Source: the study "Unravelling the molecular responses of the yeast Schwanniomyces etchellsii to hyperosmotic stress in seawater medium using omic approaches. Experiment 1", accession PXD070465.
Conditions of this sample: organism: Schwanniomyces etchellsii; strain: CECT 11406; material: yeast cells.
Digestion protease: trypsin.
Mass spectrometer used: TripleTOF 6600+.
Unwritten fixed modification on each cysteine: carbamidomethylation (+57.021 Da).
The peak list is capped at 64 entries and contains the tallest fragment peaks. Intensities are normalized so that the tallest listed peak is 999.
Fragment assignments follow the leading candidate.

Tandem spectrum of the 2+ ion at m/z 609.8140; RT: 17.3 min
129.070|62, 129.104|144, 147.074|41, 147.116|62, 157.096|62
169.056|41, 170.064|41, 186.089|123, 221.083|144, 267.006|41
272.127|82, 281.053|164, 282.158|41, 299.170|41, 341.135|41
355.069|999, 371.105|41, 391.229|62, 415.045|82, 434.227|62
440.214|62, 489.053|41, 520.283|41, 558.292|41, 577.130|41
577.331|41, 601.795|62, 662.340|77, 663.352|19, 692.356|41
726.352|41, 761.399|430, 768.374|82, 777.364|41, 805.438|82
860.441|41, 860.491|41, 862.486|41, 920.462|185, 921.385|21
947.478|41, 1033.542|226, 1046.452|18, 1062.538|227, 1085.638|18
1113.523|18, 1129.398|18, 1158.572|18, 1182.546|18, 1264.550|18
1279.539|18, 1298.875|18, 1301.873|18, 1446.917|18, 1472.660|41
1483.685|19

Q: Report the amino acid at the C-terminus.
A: Lysine, K.

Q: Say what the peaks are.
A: y1 147.116, y5 577.331, y6 692.356, y7 805.438, y8 920.462, y9 1033.542, b2 186.089, b3 299.170, y1-H2O 129.104

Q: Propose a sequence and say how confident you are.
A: GQIDLDSEITK
Estimated probability: 0.99